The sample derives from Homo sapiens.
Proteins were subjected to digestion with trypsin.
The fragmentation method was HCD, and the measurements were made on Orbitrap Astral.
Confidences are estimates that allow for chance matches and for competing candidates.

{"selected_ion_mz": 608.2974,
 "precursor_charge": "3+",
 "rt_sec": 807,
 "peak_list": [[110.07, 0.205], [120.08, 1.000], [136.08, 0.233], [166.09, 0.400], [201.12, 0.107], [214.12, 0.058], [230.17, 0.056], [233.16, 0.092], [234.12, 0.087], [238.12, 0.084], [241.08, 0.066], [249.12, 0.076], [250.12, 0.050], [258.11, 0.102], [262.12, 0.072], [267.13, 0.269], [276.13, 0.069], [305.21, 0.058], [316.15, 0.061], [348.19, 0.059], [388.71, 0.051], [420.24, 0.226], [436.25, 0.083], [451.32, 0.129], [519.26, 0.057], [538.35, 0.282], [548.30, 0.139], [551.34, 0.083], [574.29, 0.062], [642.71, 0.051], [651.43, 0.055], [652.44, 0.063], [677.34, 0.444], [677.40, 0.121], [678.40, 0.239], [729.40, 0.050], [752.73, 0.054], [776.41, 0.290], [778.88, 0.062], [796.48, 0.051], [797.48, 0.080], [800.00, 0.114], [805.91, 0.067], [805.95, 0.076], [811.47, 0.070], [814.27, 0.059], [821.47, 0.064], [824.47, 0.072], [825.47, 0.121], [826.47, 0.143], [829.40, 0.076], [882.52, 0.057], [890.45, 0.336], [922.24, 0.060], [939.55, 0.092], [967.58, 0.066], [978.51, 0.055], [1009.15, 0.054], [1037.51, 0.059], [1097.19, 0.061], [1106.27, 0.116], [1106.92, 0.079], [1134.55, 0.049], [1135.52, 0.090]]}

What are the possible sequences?
1) (tmtpro)-DQEVNFQEYVTF (prob. 99%)

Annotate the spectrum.
mz,ion
120.08,immonium F
136.08,immonium Y
166.09,y1
201.12,internal VT
214.12,internal VN
234.12,internal NF-CO
249.12,y2-H2O
258.11,internal QE
262.12,internal NF
267.13,y2
276.13,internal FQ
305.21,tag ion
348.19,y3-H2O
420.24,b1
548.30,b2
677.34,b3
776.41,b4
890.45,b5
1037.51,b6

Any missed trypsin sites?
None.

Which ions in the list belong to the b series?
b1, b2, b3, b4, b5 and b6.

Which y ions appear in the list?
y1 and y2.

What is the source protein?
Protein S100-A6 (S100A6, P06703), residues 65 to 76.